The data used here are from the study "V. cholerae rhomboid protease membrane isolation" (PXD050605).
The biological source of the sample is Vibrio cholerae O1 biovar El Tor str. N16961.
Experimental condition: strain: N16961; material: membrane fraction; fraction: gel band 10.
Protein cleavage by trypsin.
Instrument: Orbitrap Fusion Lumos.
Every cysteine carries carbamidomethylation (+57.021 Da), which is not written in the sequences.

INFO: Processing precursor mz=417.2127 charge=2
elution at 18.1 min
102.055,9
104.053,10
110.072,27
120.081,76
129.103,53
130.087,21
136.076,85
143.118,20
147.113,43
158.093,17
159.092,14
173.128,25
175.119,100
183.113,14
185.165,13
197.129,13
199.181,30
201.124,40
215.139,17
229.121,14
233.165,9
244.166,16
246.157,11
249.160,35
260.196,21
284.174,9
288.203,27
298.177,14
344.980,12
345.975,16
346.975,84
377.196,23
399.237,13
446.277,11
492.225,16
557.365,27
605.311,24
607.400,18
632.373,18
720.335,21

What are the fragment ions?
m/z 175.119: y1 +R
m/z 246.157: y2 +A
m/z 377.196: y3 +M
m/z 492.225: y4 +D
m/z 605.311: y5 +L
m/z 720.335: y6 +D
m/z 229.121: b2 +LD
m/z 158.093: y1-17
m/z 201.124: a2
m/z 104.053: immonium M

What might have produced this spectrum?
LDLDMAR
Reliability: very strong
Other contenders: none in contention

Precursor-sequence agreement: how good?
By calculation the m/z is 417.2129, which means an error of -0.5 ppm.

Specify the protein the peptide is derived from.
PNPLA domain-containing protein (VC_2009, Q9KQI9), residues 126 to 132.